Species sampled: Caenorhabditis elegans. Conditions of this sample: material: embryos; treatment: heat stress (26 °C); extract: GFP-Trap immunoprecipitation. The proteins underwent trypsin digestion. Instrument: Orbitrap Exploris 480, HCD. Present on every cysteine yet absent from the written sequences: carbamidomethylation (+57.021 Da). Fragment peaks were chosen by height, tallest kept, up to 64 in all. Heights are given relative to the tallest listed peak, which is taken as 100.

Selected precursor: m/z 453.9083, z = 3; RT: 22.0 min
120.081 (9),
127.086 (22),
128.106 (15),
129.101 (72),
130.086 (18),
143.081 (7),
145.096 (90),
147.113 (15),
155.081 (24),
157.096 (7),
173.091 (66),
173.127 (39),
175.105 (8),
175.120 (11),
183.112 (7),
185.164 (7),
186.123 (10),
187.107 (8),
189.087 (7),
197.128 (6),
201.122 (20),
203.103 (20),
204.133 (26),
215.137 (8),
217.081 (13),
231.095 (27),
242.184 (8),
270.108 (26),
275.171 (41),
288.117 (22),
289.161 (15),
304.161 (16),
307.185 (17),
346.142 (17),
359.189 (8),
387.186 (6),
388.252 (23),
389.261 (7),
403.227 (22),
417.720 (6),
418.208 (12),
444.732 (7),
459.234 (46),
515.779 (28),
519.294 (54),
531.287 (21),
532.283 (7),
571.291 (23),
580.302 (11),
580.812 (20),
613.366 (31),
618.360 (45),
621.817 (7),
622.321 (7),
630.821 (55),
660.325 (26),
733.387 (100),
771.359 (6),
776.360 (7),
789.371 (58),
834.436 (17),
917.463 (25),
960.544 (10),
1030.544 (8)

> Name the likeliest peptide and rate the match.
  VTELKEELENR, probability 0.99

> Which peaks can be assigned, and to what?
173.127 a2, 175.120 y1, 183.112 b2-H2O, 201.122 b2, 289.161 y2, 387.186 KEE internal, 418.208 y3, 459.234 y7++, 515.779 y8++, 531.287 y4, 571.291 y9-H2O++, 580.302 y9++, 621.817 y10-H2O++, 622.321 y10-NH3++, 630.821 y10++, 660.325 y5, 771.359 y6-H2O, 789.371 y6, 917.463 y7, 1030.544 y8